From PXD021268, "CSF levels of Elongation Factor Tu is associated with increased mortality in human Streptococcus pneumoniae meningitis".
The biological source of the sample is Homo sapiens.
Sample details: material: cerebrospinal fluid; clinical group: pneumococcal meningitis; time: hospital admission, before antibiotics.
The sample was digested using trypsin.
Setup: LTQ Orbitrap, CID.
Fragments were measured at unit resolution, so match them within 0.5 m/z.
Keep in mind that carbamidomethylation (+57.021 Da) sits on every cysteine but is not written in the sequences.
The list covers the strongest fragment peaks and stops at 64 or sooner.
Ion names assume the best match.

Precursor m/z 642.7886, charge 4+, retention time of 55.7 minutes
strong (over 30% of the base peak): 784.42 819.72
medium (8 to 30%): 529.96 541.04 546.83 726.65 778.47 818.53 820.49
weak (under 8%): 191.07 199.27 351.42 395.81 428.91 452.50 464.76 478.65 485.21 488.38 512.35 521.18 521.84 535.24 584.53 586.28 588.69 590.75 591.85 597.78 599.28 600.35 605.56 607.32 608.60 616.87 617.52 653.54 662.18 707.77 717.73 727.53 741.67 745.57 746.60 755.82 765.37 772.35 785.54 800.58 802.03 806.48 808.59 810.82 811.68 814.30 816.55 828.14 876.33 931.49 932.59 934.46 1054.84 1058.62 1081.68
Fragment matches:
ion	m/z
y4	488.38
y5	617.52
y6	745.57
y7	816.55
y9	1058.62
y9^2+	529.96
y12^2+	726.65
y13^2+	819.72
y13^3+	546.83
y17^2+	1054.84
y20^3+	784.42
b8	818.53
b9	931.49
y13-H2O^3+ or y13-NH3^3+	541.04
y20-H2O^3+ or y20-NH3^3+	778.47
y6 iso1	746.60
Assignment: SMGGKEDLIWELLNQAQEHFGK and a potassium ion in place of a proton (+37.956 Da), position not fixed by the fragments
Confidence in the match: high, 90%
Alternative assignments: n/a
Taxon: Homo sapiens
Measured neutral mass: 2567.125 Da